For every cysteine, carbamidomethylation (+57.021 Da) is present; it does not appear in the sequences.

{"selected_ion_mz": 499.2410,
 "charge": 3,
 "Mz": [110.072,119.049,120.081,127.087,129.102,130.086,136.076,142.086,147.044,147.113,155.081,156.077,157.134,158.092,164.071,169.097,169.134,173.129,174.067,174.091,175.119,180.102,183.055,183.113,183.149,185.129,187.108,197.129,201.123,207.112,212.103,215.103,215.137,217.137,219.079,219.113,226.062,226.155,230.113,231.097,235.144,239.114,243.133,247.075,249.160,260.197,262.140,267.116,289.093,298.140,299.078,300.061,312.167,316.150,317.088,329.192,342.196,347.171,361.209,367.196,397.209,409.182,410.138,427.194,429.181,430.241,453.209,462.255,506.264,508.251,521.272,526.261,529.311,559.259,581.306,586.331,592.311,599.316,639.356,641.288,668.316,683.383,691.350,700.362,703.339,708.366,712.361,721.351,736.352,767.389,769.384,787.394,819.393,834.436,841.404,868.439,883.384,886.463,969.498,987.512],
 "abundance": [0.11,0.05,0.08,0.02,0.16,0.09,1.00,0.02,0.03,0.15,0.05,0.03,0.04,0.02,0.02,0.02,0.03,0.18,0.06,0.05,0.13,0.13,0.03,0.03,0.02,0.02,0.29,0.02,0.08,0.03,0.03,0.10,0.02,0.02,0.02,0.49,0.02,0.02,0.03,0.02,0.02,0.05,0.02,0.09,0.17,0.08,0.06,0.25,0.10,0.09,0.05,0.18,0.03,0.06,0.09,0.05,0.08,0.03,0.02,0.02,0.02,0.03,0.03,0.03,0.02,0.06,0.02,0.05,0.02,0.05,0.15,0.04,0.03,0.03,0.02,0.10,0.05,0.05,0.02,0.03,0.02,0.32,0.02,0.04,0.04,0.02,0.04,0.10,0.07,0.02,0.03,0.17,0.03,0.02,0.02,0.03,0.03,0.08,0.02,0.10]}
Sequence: YMDVTVSTHTVDK (99%)
Modified residues: none; Elemental formula: C64H102N16O23S; Calculated mass: 1494.7024 Da; Error: -0.9 ppm; Explained intensity: 36%; Backbone bonds with an ion: 10 of 12; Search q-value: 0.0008; Precursor neutral mass: 1494.701 Da; Order not shown by the fragments: Y1-D3
Ions assigned: Imm-H (110.072), y1-H2O+ (129.102), y1-NH3+ (130.086), Imm-Y (136.076), y1+ (147.113), y2+ (262.140), a2+ (267.116), internal DVT-H2O (298.140), internal DVT (316.150), y3+ (361.209), b3+ (410.138), internal STHT (427.194), internal HTVD (453.209), y4+ (462.255), y5-H2O+ (581.306), y5+ (599.316), y6+ (700.362), y7-H2O+ (769.384), y7+ (787.394), y8+ (886.463), y9-H2O+ (969.498), y9+ (987.512)

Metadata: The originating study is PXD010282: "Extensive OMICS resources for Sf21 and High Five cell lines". The study covers Spodoptera frugiperda and Trichoplusia ni. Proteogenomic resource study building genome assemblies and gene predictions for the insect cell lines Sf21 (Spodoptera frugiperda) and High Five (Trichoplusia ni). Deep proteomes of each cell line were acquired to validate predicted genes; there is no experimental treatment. Enzyme used for proteolysis: trypsin. Fragment m/z values are singly charged equivalents where a charge could be assigned, and as recorded otherwise.